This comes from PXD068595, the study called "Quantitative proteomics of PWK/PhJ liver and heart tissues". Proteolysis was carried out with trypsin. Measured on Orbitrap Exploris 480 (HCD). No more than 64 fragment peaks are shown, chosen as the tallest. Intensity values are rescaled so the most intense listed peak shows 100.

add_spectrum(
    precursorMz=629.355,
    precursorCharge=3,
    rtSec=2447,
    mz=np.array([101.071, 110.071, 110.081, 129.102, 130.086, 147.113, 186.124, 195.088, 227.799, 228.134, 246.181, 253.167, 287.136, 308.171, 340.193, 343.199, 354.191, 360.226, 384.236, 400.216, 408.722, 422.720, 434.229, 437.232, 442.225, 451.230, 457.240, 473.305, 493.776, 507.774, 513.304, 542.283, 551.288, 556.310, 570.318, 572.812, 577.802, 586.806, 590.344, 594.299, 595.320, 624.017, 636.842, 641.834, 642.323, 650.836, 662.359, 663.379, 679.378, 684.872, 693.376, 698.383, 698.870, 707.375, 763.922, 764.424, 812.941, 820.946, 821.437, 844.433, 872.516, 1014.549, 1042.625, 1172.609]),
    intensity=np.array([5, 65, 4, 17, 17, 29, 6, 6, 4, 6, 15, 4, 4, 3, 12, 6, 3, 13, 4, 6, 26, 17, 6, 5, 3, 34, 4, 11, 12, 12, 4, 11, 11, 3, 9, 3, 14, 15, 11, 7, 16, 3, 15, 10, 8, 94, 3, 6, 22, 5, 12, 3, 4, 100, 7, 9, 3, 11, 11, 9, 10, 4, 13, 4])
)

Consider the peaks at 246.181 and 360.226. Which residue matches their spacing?
Gap 114.045: asparagine (N), residue mass 114.043.

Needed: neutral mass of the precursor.
Evaluating 3 × (m/z − 1.00728) gives 1885.043 Da.

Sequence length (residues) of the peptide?
Its length is 16 residues.

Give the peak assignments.
ion	m/z
y1 +K	147.113
y2 +V	246.181
y3 +N	360.226
y4 +L	473.305
y8	872.516
y10 +GL	1042.625
y11++ +H	590.344
b3 +LRN	384.236
b4 +W	570.318
b5 +H	707.375
b5++	354.191
b6 +H	844.433
b6++	422.720
b7++ +G	451.230
b8 +L	1014.549
b8++	507.774
b9++ +S	551.288
b10 +A	1172.609
b10++	586.806
b11++ +Q	650.836
b13++ +IL	763.922
b14++ +N	820.946
y1-H2O	129.102
y1-NH3	130.086
y3-NH3	343.199
y10-NH3++	513.304
b2-NH3	253.167
b7-H2O++	442.225
b9-H2O++	542.283
b10-H2O++	577.802
b11-H2O++	641.834
b11-NH3++	642.323
b12-H2O++	698.383
b12-NH3++	698.870
a5	679.378
internal HG	195.088
internal LN	228.134
internal SAQ	287.136
internal HGL	308.171
internal LSAQ	400.216
Imm-Q	101.071
Imm-H	110.071
b13++ isotope	764.424

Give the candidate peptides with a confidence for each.
* LRNWHHGLSAQILNVK - 99%